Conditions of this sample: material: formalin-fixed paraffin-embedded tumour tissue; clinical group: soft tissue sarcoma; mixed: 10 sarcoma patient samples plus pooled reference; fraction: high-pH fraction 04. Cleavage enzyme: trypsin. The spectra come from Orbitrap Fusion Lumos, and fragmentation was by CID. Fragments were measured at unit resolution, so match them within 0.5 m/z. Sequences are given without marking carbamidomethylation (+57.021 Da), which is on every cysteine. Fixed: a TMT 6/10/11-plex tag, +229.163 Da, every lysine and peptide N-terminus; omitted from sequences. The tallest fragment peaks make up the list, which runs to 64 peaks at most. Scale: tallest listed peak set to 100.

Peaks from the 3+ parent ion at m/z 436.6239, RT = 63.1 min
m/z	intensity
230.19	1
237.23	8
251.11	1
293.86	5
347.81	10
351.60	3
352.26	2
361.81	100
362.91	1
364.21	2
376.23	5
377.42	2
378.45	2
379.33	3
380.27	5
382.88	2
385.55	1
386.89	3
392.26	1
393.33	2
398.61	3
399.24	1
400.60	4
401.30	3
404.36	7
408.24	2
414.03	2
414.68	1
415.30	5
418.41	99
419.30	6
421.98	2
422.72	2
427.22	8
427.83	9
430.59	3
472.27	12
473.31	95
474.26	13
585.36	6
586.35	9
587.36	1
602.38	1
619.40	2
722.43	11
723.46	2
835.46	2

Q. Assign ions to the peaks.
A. 376.23 = y1 +K, 473.31 = y2 +P, 237.23 = y2++, 586.35 = y3 +L, 472.27 = b2 +LE, 585.36 = b3 +L, 722.43 = b4 +H, 361.81 = b4++, 835.46 = b5 +L, 418.41 = b5++, 474.26 = y2 13C, 587.36 = y3 13C

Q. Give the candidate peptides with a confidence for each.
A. LELHLPK [firm]

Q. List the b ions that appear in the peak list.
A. b2, b3, b4 and b5.